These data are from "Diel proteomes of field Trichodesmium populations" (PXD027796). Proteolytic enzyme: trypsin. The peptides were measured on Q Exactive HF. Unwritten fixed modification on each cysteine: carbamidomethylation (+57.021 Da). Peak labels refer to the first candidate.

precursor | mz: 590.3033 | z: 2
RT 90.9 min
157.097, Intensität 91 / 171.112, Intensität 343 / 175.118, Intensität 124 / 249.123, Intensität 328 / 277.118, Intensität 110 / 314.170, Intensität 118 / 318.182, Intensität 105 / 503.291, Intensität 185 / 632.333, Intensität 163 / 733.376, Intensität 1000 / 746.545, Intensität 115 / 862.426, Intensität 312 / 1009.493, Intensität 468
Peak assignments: 175.12: y1 +R | 862.43: y7 | 1009.49: y8 +F | 171.11: b2 +AV | 318.18: b3 +F
Top hit: AVFQTSELER - 80%; alternatively another sequence or form - 20%
Measured neutral mass: 1178.592 Da